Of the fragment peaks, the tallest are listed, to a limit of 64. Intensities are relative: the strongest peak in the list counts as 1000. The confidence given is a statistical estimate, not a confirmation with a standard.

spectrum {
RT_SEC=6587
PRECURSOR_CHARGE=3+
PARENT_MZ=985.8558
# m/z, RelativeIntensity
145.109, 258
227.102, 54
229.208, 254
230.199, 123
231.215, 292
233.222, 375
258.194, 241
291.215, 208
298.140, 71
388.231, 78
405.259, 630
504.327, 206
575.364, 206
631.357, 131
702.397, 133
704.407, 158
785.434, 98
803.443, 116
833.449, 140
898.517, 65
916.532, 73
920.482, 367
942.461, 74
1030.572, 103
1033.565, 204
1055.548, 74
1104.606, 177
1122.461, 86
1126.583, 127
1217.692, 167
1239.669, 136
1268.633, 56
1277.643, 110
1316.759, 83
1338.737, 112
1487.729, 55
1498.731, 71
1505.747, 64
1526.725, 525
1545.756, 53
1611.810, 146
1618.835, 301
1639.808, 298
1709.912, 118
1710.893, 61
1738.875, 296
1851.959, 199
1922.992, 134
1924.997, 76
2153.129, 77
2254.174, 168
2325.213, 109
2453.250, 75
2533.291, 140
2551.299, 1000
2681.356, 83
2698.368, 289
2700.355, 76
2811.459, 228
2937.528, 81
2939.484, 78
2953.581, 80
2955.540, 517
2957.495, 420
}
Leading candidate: [iTRAQ4plex]-LFPEATLNSEGSNIVLALSEEAVNK[iTRAQ4plex] plus a sodium ion in place of a proton (+21.982 Da), site not determined
Reliability: strong, 90%
Source protein: Protein translocase subunit SecD (secD, A0AAX2TQ52)
Residues: 196-220
Taxon: Neisseria gonorrhoeae
Precursor neutral mass: 2954.546 Da
Fragment matches: 291.215 y1; 504.327 y3; 575.364 y4; 704.407 y5; 833.449 y6; 920.482 y7; 1033.565 y8; 1104.606 y9; 1217.692 y10; 1316.759 y11; 2153.129 y19; 2254.174 y20; 2325.213 y21; 2698.368 y24; 258.194 b1; 405.259 b2; 631.357 b4; 702.397 b5; 803.443 b6; 916.532 b7; 1030.572 b8; 1268.633 b10; 1526.725 b13; 1639.808 b14; 1738.875 b15; 1851.959 b16; 1922.992 b17; 2551.299 b23; 388.231 y2-NH3; 2681.356 y24-NH3; 785.434 b6-H2O; 898.517 b7-H2O; 2533.291 b23-H2O; 230.199 a1; 1498.731 a13; 1611.810 a14; 2955.540 p; 227.102 int PE; 298.140 int PEA; 145.109 tag ion

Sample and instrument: Sample: Neisseria gonorrhoeae. enzyme=trypsin. The data come from Q Exactive.